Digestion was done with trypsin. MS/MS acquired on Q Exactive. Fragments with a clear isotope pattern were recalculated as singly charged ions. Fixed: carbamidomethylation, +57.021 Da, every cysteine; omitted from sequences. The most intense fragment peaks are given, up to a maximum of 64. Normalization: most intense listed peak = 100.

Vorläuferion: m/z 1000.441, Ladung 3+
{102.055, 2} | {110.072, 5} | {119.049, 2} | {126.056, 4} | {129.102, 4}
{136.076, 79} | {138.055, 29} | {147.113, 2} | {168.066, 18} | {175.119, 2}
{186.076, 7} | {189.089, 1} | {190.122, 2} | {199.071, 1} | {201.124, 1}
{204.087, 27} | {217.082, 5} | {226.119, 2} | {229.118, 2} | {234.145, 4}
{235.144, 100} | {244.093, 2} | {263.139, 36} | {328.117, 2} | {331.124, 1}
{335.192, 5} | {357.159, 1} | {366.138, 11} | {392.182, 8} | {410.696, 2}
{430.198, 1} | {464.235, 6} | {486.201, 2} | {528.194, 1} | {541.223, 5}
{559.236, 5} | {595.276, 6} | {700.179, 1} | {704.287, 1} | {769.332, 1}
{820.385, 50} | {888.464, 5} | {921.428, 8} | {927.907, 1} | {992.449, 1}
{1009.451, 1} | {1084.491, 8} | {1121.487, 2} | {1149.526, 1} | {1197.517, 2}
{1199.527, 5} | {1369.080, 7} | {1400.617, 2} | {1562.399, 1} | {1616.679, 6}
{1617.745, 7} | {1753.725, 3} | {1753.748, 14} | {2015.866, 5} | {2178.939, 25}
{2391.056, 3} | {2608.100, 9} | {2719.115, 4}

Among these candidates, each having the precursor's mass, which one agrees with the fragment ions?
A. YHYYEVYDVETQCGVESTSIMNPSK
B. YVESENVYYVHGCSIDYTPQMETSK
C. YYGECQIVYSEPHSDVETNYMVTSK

Answer: B (YVESENVYYVHGCSIDYTPQMETSK). Matches (b and y ions) = 2 for A, 18 for B and 3 for C.

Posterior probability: 99%
Peak labels:
a2	235.144
imm Y	136.076
y7	820.385
b2	263.139
y18	2178.939
y15	1753.748
y22	2608.100
y9	1084.491
y8	921.428
b3	392.182
y23++	1369.080
y5	595.276
y14	1616.679
y4	464.235
y10	1199.527
y3	335.192
imm H	110.072
int(ES)	217.082
y17	2015.866
y1-H2O	129.102
y2	234.145
y23-H2O	2719.115
y1	147.113
int(VE)	229.118
int(PQ)	226.119
int(PQME)	486.201
int(EN)	244.093
y7++	410.696
imm E	102.055
int(SI)	201.124
int(SEN)	331.124
b6-H2O	704.287
int(ES-H2O)	199.071
int(PQM)	357.159